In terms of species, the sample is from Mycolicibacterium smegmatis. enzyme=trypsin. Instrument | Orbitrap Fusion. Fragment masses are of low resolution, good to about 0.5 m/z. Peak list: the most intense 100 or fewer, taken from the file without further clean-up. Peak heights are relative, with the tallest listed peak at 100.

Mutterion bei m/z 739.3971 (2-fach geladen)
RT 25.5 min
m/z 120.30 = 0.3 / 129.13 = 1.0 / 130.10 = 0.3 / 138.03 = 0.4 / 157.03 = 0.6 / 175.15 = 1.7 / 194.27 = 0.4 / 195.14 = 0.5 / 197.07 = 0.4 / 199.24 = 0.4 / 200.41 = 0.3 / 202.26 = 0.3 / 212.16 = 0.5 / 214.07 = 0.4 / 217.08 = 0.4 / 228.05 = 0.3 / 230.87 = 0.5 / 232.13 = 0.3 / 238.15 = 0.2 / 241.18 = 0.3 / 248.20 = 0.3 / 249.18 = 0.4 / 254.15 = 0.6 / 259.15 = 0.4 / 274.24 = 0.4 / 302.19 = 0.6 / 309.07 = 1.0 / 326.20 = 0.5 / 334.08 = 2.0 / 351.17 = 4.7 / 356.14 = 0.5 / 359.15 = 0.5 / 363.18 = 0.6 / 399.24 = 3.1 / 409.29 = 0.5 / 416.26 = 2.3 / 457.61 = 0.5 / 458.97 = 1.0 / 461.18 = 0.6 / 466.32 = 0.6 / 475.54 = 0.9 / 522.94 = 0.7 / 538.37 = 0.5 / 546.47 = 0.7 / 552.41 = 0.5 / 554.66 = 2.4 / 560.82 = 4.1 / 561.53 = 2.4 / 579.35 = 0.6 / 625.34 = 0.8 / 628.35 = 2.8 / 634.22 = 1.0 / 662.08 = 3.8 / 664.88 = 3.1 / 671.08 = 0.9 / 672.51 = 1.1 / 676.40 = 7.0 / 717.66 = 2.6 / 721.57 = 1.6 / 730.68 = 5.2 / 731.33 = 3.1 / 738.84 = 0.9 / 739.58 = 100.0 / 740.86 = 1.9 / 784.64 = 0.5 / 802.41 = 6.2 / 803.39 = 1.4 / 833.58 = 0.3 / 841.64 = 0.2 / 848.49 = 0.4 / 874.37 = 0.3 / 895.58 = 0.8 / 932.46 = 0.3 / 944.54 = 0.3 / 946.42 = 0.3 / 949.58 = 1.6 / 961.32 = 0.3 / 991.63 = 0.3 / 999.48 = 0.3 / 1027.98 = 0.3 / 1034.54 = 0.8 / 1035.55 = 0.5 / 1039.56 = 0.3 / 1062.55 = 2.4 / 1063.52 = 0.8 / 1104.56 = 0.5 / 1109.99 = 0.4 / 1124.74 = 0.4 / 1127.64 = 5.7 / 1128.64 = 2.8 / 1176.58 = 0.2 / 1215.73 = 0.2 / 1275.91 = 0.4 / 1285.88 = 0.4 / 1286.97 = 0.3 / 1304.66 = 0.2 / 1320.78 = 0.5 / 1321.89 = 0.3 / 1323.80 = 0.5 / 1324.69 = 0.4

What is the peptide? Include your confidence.
HGRPLDTATIPGSR (prob. 99%)

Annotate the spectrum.
175.15 = y1 | 195.14 = b2 | 302.19 = y3-NH3 | 334.08 = b3-NH3 | 351.17 = b3 | 399.24 = y4-NH3 | 416.26 = y4 | 475.54 = b9++ | 561.53 = b5 | 671.08 = y13++ | 676.40 = b6 | 730.68 = precursor-H2O++ | 731.33 = precursor-NH3++ | 802.41 = y8 | 803.39 = y8 isotope | 848.49 = b8 | 932.46 = b9-NH3 | 949.58 = b9 | 1062.55 = b10 | 1063.52 = b10 isotope | 1127.64 = y11 | 1128.64 = y11 isotope | 1323.80 = y13-NH3 | 1324.69 = y13-NH3 isotope